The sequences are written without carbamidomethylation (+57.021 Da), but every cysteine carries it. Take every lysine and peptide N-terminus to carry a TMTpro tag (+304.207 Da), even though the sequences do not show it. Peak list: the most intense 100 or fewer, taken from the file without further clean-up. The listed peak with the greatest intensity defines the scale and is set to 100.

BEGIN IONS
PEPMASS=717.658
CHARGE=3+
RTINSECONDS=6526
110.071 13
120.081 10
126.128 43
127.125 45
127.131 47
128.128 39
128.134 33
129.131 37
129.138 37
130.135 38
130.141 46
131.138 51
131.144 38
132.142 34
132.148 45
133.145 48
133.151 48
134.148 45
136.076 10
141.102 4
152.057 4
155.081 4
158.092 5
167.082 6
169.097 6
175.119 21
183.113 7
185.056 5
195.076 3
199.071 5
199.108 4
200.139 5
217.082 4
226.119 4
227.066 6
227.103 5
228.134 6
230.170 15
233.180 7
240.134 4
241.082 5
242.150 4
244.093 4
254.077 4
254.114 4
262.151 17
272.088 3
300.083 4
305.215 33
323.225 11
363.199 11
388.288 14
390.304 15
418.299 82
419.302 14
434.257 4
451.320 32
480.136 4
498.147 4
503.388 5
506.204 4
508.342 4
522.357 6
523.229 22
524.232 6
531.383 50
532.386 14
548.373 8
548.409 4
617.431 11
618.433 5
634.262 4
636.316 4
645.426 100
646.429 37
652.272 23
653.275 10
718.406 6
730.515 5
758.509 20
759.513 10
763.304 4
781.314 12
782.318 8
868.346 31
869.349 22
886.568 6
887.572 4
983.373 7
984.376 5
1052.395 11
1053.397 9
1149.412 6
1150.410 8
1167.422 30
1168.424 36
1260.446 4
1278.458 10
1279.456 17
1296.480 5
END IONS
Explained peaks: 175.119 y1 +R, 262.151 y2 +S, 363.199 y3 +T, 523.229 y4 +C, 652.272 y5 +E, 781.314 y6 +E, 868.346 y7 +S, 983.373 y8 +D, 418.299 b1 +L, 531.383 b2 +L, 645.426 b3 +N, 758.509 b4 +L, 886.568 b5 +Q, 158.092 y1-NH3, 506.204 y4-NH3, 634.262 y5-H2O, 763.304 y6-H2O, 1052.395 y9-H3PO4, 1167.422 y10-H3PO4, 390.304 a1, 503.388 a2, 617.431 a3, 730.515 a4, 199.071 int(SE-H2O), 200.139 int(LN-CO), 217.082 int(SE), 228.134 int(LN), 242.150 int(LQ), 244.093 int(QD), 305.215 whole tag, 126.128 reporter, 127.125 reporter, 127.131 reporter, 128.128 reporter, 128.134 reporter, 129.131 reporter, 129.138 reporter, 130.135 reporter, 130.141 reporter, 131.138 reporter, 131.144 reporter, 132.142 reporter, 132.148 reporter, 133.145 reporter, 133.151 reporter, 134.148 reporter, 419.302 b1+i, 524.232 y4+i, 532.386 b2+i, 618.433 a3+i, 646.429 b3+i, 653.275 y5+i, 759.513 b4+i, 782.318 y6+i, 869.349 y7+i, 887.572 b5+i, 984.376 y8+i, 1053.397 y9-H3PO4+i, 1168.424 y10-H3PO4+i
Best hit: LLNLQDS(ph)DSEECTSR, 0.99
Modified residues: phosphorylation on S7 | Bonds covered: 13 of 14 | Source protein: Enhancer of polycomb homolog 2 (EPC2, Q52LR7) | Protein positions: 532-546 | Measured neutral mass: 2149.952 Da

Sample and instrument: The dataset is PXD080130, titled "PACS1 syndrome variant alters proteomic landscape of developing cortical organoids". The sample was obtained from Homo sapiens. Experimental condition: material: cortical organoids. Digestion enzyme: trypsin. Run on Orbitrap Fusion Lumos, fragmented with HCD.